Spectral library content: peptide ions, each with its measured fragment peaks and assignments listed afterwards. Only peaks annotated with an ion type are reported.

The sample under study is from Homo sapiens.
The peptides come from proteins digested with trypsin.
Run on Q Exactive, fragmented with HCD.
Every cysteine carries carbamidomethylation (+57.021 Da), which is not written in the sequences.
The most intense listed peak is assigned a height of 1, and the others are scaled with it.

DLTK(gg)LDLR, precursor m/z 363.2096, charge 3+
158.093   0.035 = y1-NH3
175.119   0.236 = y1
201.124   0.969 = a2
229.119   0.121 = b2
271.177   0.075 = y2-NH3
287.172   0.024 = y6+++
288.204   1.000 = y2
326.183   0.019 = internal TK(gg)-H2O
344.193   0.036 = internal TK(gg)
379.730   0.024 = y5++
403.231   0.211 = y3
430.254   0.019 = y6++
471.257   0.019 = internal K(gg)LD
516.316   0.258 = y4
Confidence in the match: firm, 99%

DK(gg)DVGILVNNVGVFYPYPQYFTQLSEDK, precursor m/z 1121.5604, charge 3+
120.081   0.877 = Imm-F
129.103   0.184 = y1-H2O
130.087   0.080 = y1-NH3
136.076   0.877 = Imm-Y
143.118   0.096 = internal GI-CO
147.113   0.174 = y1
157.098   0.070 = internal VG
171.114   0.076 = internal GI
185.166   0.070 = internal LV-CO
186.124   0.073 = internal VN-CO
198.124   0.111 = internal PQ-CO
213.160   0.099 = internal LV
214.119   0.220 = internal VN
219.149   0.068 = internal VF-CO
226.119   0.718 = internal PQ
229.094   0.306 = internal NN
233.129   0.984 = internal YP-CO
244.130   0.071 = y2-H2O
247.145   0.062 = internal VF
261.124   0.511 = internal YP
262.141   0.282 = y2
270.182   0.052 = internal VGI
271.141   0.109 = internal NVG
272.124   0.073 = internal DVG
283.144   0.245 = internal FY-CO
284.198   0.122 = internal GIL
304.166   0.206 = internal GVF
311.138   0.201 = internal FY
327.204   0.073 = internal LVN
328.163   0.379 = internal VNN
358.174   0.132 = b2
370.209   0.059 = internal NVGV
373.173   0.097 = y3-H2O
383.266   0.060 = internal VGIL
385.184   0.123 = internal NNVG
385.210   0.071 = internal DVGI
389.183   0.220 = internal YPQ
391.185   0.065 = y3
424.188   0.109 = internal YPY
427.230   0.073 = internal VNNV
441.247   0.129 = internal LVNN
455.191   0.091 = b3-H2O
467.227   0.191 = internal GVFY
473.201   0.140 = b3
478.216   0.376 = y4
486.236   0.087 = internal PYPQ
536.252   0.080 = internal PQYF
572.269   0.180 = b4
591.300   0.192 = y5
591.811   0.126 = b10++
620.795   0.053 = y10-H2O++
629.290   0.099 = b5
641.350   0.089 = b11++
669.819   0.131 = y11-NH3++
678.330   1.000 = y11++
702.330   0.075 = y6-NH3
714.380   0.068 = a6
719.355   0.103 = y6
724.365   0.099 = b6-H2O
742.375   0.361 = b6
759.861   0.130 = y12++
808.386   0.163 = y13++
820.408   0.300 = y7
837.452   0.052 = b7-H2O
855.459   0.216 = b7
889.920   0.187 = y14++
890.421   0.255 = y14++ 13C
954.530   0.162 = b8
967.476   0.289 = y8
1130.540   0.421 = y9
1182.614   0.059 = b10
1258.591   0.082 = y10
1338.707   0.058 = b12
1355.652   0.727 = y11
1518.712   0.068 = y12
1615.767   0.402 = y13
Confidence in the match: firm, 99%

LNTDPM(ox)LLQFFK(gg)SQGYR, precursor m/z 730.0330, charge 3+
101.072   0.187 = Imm-Q
120.081   0.907 = Imm-F
136.076   0.600 = Imm-Y
175.119   0.361 = y1
198.088   0.105 = internal NT-H2O
199.181   0.144 = internal LL-CO
200.140   0.300 = a2
211.108   0.530 = b2-NH3
216.098   0.266 = internal NT
227.176   0.107 = internal LL
228.135   1.000 = b2
233.131   0.053 = internal M(ox)L-CO
242.150   0.112 = internal LQ
245.096   0.687 = internal PM(ox)
261.127   0.097 = internal M(ox)L
311.171   0.130 = b3-H2O
312.156   0.064 = b3-NH3
313.115   0.086 = internal NTD-H2O
329.182   0.141 = b3
331.126   0.057 = internal NTD
338.184   0.093 = y2
358.181   0.509 = internal PM(ox)L
360.124   0.079 = internal DPM(ox)
374.213   0.059 = internal M(ox)LL
390.214   0.062 = internal FK(gg)
395.205   0.333 = y3
426.722   0.072 = y6++
444.210   0.105 = b4
461.171   0.076 = internal TDPM(ox)
471.265   0.190 = internal PM(ox)LL
473.208   0.101 = internal DPM(ox)L
500.255   0.094 = y7++
523.264   0.183 = y4
537.284   0.061 = internal FFK(gg)
573.791   0.055 = y8++
599.325   0.098 = internal PM(ox)LLQ
610.296   0.848 = y5
629.312   0.094 = y9-NH3++
670.291   0.066 = b6-H2O
688.300   0.069 = b6
783.370   0.073 = b7-H2O
801.382   0.069 = b7
840.950   0.172 = y13-CH4SO++
852.436   0.451 = y6
864.434   0.056 = y13-NH3++
872.950   0.277 = y13++
873.451   0.354 = y13++ 13C
999.503   0.377 = y7
1146.572   0.429 = y8
1274.632   0.365 = y9
1387.715   0.192 = y10
1500.806   0.111 = y11
Confidence in the match: firm, 99%